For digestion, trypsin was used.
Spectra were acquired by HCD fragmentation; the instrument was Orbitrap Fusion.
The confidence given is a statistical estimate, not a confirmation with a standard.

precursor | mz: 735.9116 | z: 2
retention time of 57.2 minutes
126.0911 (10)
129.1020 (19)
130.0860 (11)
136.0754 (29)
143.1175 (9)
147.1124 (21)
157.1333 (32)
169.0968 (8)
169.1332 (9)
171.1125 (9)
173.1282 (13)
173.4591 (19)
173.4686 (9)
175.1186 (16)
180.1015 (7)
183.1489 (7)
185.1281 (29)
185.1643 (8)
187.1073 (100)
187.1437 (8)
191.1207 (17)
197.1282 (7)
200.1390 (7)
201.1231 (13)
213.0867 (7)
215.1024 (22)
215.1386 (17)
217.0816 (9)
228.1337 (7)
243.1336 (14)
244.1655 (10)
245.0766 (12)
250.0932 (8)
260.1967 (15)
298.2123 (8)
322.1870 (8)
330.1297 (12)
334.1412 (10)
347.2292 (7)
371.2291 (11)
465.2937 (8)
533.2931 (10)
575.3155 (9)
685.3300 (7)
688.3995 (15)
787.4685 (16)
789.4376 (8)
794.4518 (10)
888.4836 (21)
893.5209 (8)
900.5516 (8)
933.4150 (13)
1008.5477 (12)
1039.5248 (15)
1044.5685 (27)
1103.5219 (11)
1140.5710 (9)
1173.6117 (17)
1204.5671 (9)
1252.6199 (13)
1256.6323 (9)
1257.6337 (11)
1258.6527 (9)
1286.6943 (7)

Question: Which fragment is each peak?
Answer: 147.1124 -> y1 +K, 347.2292 -> y3 +TV, 533.2931 -> y5 +AD, 888.4836 -> y8 +NQL, 1044.5685 -> y10 +GV, 1173.6117 -> y11 +E, 1286.6943 -> y12 +L, 185.1281 -> b2 +AL, 298.2123 -> b3 +L, 129.1020 -> y1-18, 130.0860 -> y1-17, 157.1333 -> a2

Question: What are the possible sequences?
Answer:
#1 ALLEGVNQLADTVK	firm, 99%